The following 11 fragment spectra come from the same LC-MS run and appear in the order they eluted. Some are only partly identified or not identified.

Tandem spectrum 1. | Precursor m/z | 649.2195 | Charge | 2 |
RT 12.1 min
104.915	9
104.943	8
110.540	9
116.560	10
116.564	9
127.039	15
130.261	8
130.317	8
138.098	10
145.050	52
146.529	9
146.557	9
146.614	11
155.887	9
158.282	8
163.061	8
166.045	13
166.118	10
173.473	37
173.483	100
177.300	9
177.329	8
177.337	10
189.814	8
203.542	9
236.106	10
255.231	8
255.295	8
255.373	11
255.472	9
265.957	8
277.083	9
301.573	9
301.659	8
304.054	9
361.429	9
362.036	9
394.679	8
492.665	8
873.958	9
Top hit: no confident match

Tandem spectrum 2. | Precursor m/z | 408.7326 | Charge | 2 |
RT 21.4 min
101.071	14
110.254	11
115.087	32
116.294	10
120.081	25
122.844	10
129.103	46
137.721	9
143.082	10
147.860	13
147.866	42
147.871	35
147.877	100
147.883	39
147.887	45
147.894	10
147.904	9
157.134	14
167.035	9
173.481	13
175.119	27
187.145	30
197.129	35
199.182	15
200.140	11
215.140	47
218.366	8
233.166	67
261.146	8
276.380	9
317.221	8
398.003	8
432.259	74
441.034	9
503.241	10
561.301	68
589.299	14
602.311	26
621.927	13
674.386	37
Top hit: AALEASVR
Assignment confidence: 70%
Peak annotations: 115.09 = a2 | 143.08 = b2 | 175.12 = y1 | 432.26 = y4 | 561.30 = y5 | 674.39 = y6

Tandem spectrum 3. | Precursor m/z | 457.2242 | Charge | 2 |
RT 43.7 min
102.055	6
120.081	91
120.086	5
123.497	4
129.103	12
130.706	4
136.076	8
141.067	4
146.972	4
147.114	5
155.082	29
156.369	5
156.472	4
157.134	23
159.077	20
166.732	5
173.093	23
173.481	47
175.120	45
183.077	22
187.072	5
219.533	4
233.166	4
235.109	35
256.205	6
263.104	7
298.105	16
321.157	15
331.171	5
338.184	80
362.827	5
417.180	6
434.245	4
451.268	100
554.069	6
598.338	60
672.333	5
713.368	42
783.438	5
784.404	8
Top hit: EADFLYR
Assignment confidence: 99%
Backbone bonds with an ion: 6 of 6
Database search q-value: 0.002
From protein: Ribonuclease R (rnr, Q728Y5)
Location: 475-481
Residues whose order the peaks leave open: none
Peak annotations: 102.06 = a1 | 120.08 = Imm-F | 136.08 = Imm-Y | 159.08 = AD-CO internal | 173.09 = a2 | 175.12 = y1 | 183.08 = b2-H2O | 187.07 = AD internal | 235.11 = DF-CO internal | 263.10 = DF internal | 298.11 = b3-H2O | 321.16 = y2-NH3 | 338.18 = y2 | 434.25 = y3-NH3 | 451.27 = y3 | 598.34 = y4 | 713.37 = y5 | 784.40 = y6

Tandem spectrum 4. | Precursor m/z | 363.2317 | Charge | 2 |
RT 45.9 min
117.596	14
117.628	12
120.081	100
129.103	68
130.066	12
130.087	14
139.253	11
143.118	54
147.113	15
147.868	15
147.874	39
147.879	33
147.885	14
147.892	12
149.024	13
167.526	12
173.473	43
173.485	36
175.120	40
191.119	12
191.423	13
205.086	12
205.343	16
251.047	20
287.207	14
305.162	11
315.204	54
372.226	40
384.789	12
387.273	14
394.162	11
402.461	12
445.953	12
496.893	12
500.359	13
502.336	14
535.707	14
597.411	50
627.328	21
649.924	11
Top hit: not identified

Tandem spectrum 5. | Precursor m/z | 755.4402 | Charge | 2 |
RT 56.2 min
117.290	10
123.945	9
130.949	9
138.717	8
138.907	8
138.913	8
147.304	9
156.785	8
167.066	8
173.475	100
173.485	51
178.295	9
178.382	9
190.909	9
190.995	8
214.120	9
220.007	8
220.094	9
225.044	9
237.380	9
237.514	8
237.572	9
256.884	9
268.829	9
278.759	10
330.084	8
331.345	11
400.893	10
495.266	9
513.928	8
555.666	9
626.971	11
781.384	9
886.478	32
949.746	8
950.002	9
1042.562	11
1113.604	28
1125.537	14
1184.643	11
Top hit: not identified

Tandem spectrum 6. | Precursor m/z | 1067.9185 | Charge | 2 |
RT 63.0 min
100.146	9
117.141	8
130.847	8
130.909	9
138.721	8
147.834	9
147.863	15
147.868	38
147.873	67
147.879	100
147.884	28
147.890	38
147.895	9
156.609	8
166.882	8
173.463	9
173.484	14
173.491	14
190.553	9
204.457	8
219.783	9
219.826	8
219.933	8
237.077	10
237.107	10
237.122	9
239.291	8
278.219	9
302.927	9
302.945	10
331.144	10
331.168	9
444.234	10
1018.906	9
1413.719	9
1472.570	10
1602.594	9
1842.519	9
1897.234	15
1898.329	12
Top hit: no confident match

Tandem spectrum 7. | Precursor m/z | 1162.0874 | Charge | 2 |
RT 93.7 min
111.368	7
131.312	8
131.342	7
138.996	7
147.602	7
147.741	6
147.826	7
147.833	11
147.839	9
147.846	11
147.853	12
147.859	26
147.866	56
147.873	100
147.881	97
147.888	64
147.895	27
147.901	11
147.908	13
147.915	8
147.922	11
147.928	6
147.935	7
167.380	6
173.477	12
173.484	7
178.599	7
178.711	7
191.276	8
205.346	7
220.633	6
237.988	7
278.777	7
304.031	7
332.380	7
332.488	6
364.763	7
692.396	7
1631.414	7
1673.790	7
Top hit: none found

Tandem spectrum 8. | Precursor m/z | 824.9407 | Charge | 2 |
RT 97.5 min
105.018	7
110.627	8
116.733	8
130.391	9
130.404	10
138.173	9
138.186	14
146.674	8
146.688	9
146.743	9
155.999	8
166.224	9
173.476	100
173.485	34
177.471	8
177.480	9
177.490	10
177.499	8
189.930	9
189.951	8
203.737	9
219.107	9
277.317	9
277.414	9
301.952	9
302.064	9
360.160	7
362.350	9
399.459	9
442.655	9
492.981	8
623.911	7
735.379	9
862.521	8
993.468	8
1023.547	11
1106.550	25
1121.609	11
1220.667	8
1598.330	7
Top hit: VAEEVVC(+57.02)GALLGLYR
Assignment confidence: 60%
Peak annotations: 862.52 = y8 | 1121.61 = y10 | 1220.67 = y11
Probable second peptide in the scan: MDLALLEEAGTPFSR (2+, m/z 825.41): 360.16 = b3 | 735.38 = y7 | 993.47 = y9 | 1106.55 = y10

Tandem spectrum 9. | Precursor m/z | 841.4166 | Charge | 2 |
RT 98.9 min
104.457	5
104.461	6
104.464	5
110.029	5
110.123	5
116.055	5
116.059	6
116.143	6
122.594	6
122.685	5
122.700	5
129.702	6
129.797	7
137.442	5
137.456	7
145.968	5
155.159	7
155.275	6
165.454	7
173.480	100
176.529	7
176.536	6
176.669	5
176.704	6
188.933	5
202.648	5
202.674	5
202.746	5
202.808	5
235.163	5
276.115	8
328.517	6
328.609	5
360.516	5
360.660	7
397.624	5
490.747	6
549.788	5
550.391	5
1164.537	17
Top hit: unassigned

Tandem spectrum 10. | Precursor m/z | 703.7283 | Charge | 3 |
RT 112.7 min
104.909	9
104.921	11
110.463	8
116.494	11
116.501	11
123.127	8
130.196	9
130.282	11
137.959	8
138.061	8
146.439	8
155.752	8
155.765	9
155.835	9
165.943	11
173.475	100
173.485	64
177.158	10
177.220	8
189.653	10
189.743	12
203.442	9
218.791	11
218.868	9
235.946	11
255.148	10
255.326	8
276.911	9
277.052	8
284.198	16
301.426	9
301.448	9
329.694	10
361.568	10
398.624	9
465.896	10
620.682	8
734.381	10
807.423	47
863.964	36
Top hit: LGLVIFPPRDDADALAAQVK
Assignment confidence: 55%
Peak annotations: 284.20 = b3 | 807.42 = y15++ | 863.96 = y16++

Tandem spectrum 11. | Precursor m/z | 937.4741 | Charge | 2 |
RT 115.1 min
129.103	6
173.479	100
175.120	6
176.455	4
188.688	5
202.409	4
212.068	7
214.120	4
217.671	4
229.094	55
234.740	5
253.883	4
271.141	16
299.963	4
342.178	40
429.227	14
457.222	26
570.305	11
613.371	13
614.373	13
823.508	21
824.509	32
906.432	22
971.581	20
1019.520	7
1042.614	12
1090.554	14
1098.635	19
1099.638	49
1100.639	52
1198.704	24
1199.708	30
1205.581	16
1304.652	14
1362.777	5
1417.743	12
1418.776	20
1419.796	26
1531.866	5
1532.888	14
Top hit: unidentified

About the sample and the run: Derived from Nitratidesulfovibrio vulgaris str. Hildenborough. Recorded for this sample: strain: Hildenborough DSM 644; material: whole cell pellet; treatment: no sulfamethoxazole; dose: 0 µM; medium: hydrogen, acetate, sulfate; time: day 31, late stationary phase; extract: tryptic digest of crude extract. The enzyme used for digestion was trypsin. The instrument was Orbitrap Fusion, and the fragmentation method was HCD.